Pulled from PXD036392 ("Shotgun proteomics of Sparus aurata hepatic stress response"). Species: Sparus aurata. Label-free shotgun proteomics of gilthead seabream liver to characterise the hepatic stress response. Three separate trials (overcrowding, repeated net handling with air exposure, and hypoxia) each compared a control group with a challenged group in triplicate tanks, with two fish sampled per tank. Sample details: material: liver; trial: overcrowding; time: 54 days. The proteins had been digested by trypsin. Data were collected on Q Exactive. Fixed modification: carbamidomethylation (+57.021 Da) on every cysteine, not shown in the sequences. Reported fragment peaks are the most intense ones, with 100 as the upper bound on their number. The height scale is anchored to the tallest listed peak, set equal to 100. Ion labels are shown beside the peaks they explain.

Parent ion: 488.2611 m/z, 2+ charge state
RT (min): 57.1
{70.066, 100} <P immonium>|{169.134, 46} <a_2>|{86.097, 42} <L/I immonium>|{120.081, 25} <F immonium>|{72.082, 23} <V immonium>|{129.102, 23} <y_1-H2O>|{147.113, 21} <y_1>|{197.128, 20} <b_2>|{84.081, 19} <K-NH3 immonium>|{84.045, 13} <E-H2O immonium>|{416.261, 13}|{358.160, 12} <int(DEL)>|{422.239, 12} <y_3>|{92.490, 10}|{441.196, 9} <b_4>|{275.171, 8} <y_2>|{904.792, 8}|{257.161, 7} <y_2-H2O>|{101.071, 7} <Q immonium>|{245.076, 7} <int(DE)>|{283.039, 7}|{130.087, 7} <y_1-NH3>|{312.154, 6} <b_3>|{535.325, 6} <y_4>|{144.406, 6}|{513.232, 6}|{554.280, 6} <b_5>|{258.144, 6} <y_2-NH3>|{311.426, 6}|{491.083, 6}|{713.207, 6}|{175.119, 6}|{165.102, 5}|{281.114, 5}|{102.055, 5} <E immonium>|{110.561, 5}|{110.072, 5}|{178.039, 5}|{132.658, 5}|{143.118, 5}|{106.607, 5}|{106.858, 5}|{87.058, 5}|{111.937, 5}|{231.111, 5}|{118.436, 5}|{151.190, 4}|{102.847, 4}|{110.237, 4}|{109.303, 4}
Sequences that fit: {"PVDELFQK": "very high"}
PTMs: none
Chemical formula: C45H70N10O14
Calculated mass: 974.5073 Da
Cleavages seen: 6 of 7
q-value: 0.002
Order taken from the database: P1-V2